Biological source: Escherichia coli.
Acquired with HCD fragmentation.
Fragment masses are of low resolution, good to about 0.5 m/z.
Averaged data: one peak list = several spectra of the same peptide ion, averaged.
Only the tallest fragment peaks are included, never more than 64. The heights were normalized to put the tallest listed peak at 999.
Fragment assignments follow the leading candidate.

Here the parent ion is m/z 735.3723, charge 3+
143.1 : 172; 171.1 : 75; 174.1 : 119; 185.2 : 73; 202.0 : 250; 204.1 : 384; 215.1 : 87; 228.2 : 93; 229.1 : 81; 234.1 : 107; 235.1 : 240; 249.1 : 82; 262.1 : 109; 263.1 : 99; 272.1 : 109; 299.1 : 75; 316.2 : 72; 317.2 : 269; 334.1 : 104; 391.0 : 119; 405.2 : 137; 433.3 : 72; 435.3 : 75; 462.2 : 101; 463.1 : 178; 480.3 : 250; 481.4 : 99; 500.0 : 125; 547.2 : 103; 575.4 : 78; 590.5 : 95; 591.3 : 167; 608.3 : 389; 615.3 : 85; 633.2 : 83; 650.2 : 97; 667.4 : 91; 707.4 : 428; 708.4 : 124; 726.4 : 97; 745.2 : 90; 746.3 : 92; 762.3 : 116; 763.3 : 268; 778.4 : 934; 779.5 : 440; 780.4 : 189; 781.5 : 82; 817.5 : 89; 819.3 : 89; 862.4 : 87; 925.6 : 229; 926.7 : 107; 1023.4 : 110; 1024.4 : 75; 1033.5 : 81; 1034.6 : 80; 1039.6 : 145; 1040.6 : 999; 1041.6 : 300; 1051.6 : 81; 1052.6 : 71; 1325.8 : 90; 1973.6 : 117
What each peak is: 204.1 y(2) +GK, 317.2 y(3) +L, 480.3 y(4) +Y, 608.3 y(5) +Q, 707.4 y(6) +V, 778.4 y(7) +A, 925.6 y(8) +F, 1040.6 y(9) +N(+0.98), 202.0 b(2) +NS, 316.2 b(3) +N, 463.1 b(4) +F, 667.4 b(6) +FG, 334.1 b(6)^2, 1051.6 b(10), 462.2 y(4)-18, 591.3 y(5)-17, 185.2 b(2)-17, 650.2 b(6)-17, 762.3 b(7)-18, 763.3 b(7)-17, 1033.5 b(10)-18, 174.1 a(2), 435.3 a(4), 481.4 y(4) 13C, 708.4 y(6) 13C, 779.5 y(7) 13C, 926.7 y(8) 13C, 1041.6 y(9) 13C
Best match: NSNFFGLVDGLN(+0.98)FAVQYLGK [99%]
Modified residues: deamidation on N12 | Molecular formula: C103H150N24O30 | Theoretical neutral mass: 2203.0950 Da | Share of listed intensity explained: 65% | Bonds covered: 13 of 19 | Source protein: Outer membrane porin F (ompF, P02931) | Protein positions: 163-182